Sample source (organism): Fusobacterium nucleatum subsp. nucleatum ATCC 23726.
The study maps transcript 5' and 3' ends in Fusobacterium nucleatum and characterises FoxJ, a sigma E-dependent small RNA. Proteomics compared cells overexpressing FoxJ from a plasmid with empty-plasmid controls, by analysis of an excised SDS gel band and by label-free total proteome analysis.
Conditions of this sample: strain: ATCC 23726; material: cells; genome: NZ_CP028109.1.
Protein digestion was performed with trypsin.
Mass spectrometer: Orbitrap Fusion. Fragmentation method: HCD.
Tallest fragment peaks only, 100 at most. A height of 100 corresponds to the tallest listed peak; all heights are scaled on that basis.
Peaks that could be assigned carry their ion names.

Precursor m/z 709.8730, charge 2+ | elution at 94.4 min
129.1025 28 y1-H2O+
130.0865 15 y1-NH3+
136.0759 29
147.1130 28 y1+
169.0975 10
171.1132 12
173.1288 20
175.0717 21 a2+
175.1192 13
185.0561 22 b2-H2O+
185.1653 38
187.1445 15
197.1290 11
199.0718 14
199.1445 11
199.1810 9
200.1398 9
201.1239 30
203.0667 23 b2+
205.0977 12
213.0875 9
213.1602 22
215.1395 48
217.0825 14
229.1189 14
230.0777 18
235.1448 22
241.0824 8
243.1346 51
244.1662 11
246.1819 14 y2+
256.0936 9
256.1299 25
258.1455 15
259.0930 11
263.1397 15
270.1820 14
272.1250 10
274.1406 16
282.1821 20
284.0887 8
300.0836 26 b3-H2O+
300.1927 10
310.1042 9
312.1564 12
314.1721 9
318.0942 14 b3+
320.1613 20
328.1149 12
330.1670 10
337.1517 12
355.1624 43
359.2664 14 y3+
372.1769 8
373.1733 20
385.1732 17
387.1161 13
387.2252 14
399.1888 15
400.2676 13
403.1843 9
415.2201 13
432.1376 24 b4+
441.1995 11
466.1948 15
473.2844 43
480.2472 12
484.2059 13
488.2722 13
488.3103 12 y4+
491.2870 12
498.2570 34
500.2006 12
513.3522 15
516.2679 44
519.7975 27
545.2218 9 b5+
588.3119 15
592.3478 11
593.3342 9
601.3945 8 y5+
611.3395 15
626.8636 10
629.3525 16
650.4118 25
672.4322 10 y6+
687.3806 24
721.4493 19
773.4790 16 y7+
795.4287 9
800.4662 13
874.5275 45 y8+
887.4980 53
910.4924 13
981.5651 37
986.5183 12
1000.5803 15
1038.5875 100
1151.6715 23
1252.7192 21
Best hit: DSDNITTALEIVK
ID confidence: 99%
PTMs: none; Formula: C60H103N15O24; Monoisotopic mass: 1417.7300 Da; Precursor mass error: +1.0 ppm; Explained intensity: 18%; Bonds covered: 11 of 12; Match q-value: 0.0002; Protein: Glycine--tRNA ligase beta subunit (glyS, Q8RH44); Organism: Fusobacterium nucleatum; Order not shown by the fragments: D1-S2